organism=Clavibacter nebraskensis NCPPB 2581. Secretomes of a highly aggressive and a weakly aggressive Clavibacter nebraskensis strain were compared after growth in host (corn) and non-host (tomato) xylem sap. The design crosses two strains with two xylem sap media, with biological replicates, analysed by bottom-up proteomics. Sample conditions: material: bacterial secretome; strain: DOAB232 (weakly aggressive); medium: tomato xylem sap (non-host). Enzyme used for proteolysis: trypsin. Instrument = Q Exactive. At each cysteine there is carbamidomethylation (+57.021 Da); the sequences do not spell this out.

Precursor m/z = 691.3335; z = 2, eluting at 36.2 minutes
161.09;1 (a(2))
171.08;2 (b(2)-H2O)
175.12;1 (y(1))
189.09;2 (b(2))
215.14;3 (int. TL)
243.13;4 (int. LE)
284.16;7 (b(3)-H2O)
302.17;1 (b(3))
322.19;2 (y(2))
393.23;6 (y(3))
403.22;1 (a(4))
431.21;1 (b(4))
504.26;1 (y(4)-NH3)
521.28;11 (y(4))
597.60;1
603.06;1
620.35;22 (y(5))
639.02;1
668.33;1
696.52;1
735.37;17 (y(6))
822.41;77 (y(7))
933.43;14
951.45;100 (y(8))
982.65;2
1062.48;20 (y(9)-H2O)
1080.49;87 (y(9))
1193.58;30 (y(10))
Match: STLEESDVQAFR
Estimated probability: 99%
Calculated monoisotopic mass: 1380.6521 Da | Mass error: +0.2 ppm | Cleavages seen: 10 of 11 | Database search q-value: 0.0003 | Source protein: Hypothetical secreted protein (CMN_02378, A0AAI9ELA2) | Position in protein: 94-105 | Measured neutral mass: 1380.652 Da